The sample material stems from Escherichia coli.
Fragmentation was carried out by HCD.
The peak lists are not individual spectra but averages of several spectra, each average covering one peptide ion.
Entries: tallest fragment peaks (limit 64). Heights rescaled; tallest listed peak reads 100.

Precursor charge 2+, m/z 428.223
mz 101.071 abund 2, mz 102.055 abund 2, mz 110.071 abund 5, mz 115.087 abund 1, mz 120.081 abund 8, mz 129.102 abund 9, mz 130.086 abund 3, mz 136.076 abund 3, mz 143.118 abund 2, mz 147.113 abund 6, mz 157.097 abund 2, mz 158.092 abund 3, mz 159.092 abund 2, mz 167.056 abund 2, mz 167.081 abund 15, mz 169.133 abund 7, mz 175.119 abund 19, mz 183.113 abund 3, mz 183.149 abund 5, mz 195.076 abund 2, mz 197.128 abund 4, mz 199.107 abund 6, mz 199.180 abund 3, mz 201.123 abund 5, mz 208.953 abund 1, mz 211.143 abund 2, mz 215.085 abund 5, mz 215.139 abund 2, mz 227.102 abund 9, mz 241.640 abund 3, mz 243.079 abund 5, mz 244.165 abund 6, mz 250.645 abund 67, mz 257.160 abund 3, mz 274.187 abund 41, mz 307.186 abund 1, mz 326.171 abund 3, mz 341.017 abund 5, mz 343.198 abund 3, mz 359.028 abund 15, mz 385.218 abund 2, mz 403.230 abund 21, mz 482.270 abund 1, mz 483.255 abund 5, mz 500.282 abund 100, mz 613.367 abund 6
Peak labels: y1 175.119 | y2 274.187 | y3 403.230 | y4 500.282 | y4++ 250.645 | y5 613.367 | y5++ 307.186 | b2 243.079 | y1-NH3 158.092 | y2-NH3 257.160 | y3-H2O 385.218 | y4-H2O 482.270 | y4-NH3 483.255 | y4-H2O++ 241.640 | a2 215.085 | int. LP-CO 183.149 | int. PE-CO 199.107 | int. LP 211.143 | int. PE 227.102 | int. PEV 326.171 | imm. E 102.055
Peptide call: E[-18.0106]MLPEVR
Probability correct: 99%
Chemical formula: C37H62N10O11S; Monoisotopic mass: 854.4320 Da; Backbone bonds with an ion: 5 of 6; Protein: Glycerol kinase (glpK, P0A6F3); Residues whose order the peaks leave open: E1-M2